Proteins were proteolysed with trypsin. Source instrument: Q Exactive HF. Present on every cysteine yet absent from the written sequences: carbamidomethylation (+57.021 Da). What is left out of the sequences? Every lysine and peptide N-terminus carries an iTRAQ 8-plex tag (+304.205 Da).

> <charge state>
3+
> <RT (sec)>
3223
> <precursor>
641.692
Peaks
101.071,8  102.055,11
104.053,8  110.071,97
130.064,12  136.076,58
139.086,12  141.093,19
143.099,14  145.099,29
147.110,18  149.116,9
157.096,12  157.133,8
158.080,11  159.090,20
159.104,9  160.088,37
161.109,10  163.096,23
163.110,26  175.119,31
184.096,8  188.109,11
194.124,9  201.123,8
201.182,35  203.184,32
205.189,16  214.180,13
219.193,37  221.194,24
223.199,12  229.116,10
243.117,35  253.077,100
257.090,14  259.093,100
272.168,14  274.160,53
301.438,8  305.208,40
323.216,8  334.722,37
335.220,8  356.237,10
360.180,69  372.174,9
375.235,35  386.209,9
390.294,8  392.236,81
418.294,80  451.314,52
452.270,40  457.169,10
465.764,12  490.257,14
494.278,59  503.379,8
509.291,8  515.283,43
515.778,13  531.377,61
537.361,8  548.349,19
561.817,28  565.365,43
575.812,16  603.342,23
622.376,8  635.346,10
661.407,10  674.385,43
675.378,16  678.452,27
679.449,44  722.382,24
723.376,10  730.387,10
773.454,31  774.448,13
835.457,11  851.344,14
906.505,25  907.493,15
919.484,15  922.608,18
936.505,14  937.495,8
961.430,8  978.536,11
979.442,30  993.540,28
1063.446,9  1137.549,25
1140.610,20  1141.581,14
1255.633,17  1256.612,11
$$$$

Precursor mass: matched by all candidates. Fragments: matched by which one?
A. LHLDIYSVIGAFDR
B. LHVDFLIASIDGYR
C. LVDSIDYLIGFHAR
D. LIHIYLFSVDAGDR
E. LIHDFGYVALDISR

Option: E; peptide: LIHDFGYVALDISR. Matched b and y fragment ions: 6 for A, 2 for B, 2 for C, 5 for D and 17 for E.

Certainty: 99%
Labelled peaks:
110.071 → imm(H)
392.236 → b4^2
418.294 → b1
531.377 → b2
494.278 → b6^2
136.076 → imm(Y)
674.385 → y6
334.722 → b3^2
375.235 → y3
175.119 → y1
773.454 → y7
993.540 → y9
603.342 → y5
1140.610 → y10
1255.633 → y11
575.812 → b7^2
919.484 → y8-NH3
936.505 → y8
490.257 → y4
465.764 → b5^2
390.294 → a1
503.379 → a2